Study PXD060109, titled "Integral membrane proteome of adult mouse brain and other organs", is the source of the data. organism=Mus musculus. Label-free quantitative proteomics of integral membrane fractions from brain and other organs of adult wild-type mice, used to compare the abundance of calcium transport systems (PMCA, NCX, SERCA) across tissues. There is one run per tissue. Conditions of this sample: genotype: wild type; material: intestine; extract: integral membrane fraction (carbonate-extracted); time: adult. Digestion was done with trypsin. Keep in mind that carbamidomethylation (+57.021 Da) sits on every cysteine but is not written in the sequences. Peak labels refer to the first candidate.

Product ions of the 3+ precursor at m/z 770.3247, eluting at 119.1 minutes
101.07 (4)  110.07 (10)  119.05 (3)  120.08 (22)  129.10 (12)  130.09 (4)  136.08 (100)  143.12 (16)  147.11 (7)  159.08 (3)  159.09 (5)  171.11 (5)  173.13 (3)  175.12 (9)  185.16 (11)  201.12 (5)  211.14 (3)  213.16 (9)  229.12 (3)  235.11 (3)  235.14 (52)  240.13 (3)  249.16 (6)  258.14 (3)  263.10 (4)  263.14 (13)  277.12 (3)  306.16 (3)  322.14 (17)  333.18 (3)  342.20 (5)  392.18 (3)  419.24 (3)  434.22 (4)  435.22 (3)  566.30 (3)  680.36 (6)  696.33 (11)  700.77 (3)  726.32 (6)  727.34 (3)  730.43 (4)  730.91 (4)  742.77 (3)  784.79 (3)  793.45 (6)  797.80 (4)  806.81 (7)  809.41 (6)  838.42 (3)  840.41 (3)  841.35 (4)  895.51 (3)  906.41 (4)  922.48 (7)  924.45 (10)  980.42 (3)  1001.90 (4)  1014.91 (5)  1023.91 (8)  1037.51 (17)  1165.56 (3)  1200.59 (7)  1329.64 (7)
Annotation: y1-H2O+ at 129.10; y1-NH3+ at 130.09; imm. Y at 136.08; y1+ at 147.11; int SA at 159.08; imm. W at 159.09; int IP at 211.14; int AY at 235.11; a2+ at 235.14; y2-H2O+ at 258.14; b2+ at 263.14; int SAY at 322.14; y3+ at 333.18; y4+ at 434.22; int SAYI at 435.22; y6+ at 726.32; y13-H2O++ at 797.80; y13++ at 806.81; y7+ at 841.35; y17-H2O++ at 1014.91; y17++ at 1023.91
Peptide matches: {"YVSAYIPDATWYDYETGEK with a calcium ion in place of two protons (+37.947 Da) (unlocalised)": "low"}
Neutral mass: 2307.952 Da